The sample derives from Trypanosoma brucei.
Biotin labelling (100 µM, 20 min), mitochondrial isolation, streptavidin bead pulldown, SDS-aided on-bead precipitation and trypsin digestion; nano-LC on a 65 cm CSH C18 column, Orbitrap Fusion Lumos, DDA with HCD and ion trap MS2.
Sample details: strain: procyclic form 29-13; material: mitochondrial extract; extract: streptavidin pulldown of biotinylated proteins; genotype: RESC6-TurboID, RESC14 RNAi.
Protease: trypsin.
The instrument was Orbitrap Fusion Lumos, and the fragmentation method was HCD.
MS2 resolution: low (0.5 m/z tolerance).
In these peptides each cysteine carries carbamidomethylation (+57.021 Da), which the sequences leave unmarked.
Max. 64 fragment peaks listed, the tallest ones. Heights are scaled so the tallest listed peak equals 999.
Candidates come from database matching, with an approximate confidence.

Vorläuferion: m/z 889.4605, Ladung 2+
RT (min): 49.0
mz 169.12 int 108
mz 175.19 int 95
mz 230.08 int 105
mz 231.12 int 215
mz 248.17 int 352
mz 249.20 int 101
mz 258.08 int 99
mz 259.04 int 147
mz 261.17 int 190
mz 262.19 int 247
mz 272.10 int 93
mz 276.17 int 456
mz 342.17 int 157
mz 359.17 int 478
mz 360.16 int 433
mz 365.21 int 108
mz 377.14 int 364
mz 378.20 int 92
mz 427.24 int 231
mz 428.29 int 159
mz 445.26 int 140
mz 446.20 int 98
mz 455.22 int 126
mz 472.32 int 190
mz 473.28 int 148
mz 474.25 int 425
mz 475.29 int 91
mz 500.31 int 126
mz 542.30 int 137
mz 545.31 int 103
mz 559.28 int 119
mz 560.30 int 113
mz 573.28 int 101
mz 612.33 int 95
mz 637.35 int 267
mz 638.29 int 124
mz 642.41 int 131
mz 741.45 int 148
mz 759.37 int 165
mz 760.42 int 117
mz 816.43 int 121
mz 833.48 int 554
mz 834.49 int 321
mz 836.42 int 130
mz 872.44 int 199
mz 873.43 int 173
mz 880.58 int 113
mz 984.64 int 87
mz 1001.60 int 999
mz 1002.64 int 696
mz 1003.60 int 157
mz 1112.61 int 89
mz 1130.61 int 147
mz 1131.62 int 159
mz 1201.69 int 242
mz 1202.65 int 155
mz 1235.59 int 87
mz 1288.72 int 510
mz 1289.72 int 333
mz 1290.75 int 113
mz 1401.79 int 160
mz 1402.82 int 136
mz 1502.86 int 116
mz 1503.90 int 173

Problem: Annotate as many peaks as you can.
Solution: 261.17 = y2, 474.25 = y4, 637.35 = y5, 833.48 = y7, 1001.60 = y9, 1130.61 = y10, 1201.69 = y11, 1288.72 = y12, 1401.79 = y13, 1502.86 = y14, 276.17 = b2, 377.14 = b3, 342.17 = y3-H2O, 1112.61 = y10-H2O, 258.08 = b2-H2O, 259.04 = b2-NH3, 359.17 = b3-H2O, 472.32 = b4-H2O, 559.28 = b5-H2O, 759.37 = b7-H2O, 248.17 = a2, 816.43 = y7-NH3 or y15-H2O++, 880.58 = p-H2O++, 378.20 = b3 iso1, 475.29 = y4 iso1, 638.29 = y5 iso1, 834.49 = y7 iso1, 1002.64 = y9 iso1, 1202.65 = y11 iso1, 1289.72 = y12 iso1, 1402.82 = y13 iso1

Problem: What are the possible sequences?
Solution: {"QFTISAEPAPVYNVNK": "99%"}

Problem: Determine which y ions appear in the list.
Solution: y2, y4, y5, y7, y9, y10, y11, y12, y13 and y14.

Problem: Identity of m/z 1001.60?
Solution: m/z 1001.60 is due to y9, that is, the last 9 residues (PAPVYNVNK), charge 1+.